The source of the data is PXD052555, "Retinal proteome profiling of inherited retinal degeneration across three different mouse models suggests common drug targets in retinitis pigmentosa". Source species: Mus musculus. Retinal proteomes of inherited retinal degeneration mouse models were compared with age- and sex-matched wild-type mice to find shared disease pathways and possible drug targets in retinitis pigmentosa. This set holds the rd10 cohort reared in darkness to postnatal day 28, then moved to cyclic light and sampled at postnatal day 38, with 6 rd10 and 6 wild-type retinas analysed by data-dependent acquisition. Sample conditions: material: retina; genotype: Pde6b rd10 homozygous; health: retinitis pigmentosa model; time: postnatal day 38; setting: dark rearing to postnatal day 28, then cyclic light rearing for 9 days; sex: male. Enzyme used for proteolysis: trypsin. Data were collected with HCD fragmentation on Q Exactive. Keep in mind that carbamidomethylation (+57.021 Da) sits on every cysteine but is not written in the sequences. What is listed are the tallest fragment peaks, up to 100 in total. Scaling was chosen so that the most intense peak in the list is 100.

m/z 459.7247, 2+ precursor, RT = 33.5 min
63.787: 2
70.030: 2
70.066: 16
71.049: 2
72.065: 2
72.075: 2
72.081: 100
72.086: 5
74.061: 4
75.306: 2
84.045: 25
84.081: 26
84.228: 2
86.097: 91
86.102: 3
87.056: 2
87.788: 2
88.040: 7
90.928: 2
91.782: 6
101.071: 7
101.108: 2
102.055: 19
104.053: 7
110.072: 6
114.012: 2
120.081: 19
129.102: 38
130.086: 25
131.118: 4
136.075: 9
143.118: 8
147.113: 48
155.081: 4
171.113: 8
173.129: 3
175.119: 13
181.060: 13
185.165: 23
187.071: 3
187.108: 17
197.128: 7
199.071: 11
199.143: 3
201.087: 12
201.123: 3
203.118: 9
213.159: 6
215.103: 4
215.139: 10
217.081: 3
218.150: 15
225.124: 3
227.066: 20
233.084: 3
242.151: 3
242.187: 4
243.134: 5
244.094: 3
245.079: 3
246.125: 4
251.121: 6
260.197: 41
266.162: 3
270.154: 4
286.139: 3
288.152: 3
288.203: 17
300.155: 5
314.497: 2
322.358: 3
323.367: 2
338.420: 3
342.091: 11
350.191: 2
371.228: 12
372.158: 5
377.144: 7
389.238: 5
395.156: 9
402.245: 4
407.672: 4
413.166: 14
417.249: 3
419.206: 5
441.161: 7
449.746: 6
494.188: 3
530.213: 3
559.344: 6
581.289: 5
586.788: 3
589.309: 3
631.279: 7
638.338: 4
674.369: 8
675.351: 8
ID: EDDVAELK (very likely, 95%)
Modifications: none | Formula: C38H63N9O17 | Calculated mass: 917.4342 Da | Precursor mass error: +0.7 ppm | Matched intensity: 61%
Explained peaks:
147.113	y1
260.197	y2
389.238	y3
559.344	y5
674.369	y6
245.079	b2
530.213	b5
129.102	y1-H2O
130.086	y1-NH3
242.187	y2-H2O
371.228	y3-H2O
227.066	b2-H2O
342.091	b3-H2O
441.161	b4-H2O
102.055	a1
217.081	a2
143.118	int(VA-CO)
171.113	int(VA)
187.108	int(DV-CO)
201.087	int(AE)
215.103	int(DV)
215.139	int(EL-CO)
225.124	int(EL-H2O)
243.134	int(EL)
286.139	int(DVA)
300.155	int(VAE)
72.081	Imm-V
84.045	Imm-E-H2O
84.081	Imm-K-NH3
86.097	Imm-L/I
88.040	Imm-D
101.108	Imm-K